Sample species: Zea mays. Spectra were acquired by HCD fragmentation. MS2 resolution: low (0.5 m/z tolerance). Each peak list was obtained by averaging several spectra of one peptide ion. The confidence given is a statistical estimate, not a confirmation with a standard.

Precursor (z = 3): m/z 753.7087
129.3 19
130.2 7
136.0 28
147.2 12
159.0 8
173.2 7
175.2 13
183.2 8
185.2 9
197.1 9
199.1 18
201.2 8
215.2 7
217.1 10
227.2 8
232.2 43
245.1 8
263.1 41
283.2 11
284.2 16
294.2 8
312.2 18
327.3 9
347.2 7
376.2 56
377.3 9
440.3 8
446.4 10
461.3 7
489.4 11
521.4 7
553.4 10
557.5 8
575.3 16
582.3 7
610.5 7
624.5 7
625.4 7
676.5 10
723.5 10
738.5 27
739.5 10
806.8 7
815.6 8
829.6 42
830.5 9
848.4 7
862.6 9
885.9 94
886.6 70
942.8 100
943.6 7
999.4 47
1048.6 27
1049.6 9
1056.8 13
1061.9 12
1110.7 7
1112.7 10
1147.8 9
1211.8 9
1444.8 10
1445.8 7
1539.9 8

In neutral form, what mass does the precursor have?
2258.104 Da, where the mass equals 3 times (m/z − 1.00728).

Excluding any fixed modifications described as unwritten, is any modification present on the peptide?
Yes, the peptide has oxidation on M1.

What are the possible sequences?
M[Oxidation]DLIIGRPEAVYFYEVDGR
Posterior probability: 99%

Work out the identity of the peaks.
{"imm(Y)": 136.0, "y1": 175.2, "y2-NH3": 215.2, "y2": 232.2, "b2-H2O": 245.1, "b2": 263.1, "y3": 347.2, "b3": 376.2, "b3 iso1": 377.3, "y4": 446.4, "a4": 461.3, "b4": 489.4, "b9^2": 521.4, "y14^3": 553.4, "y5": 575.3, "y6": 738.5, "y6 iso1": 739.5, "b7": 815.6, "y14^2": 829.6, "y15^2": 885.9, "y16^2": 942.8, "y17^2": 999.4, "y8": 1048.6, "y8 iso1": 1049.6, "y18^2": 1056.8, "b10": 1112.7, "y9": 1147.8, "b11": 1211.8, "y12": 1444.8, "y12 iso1": 1445.8}

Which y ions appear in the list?
y1, y2, y3, y4, y5, y6, y8, y9, y12, y14, y15, y16, y17 and y18.

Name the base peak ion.
You are looking at y16^2 at m/z 942.8, which corresponds to the last 16 residues (IIGRPEAVYFYEVDGR), charge 2+.

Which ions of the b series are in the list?
b2, b3, b4, b7, b9, b10 and b11.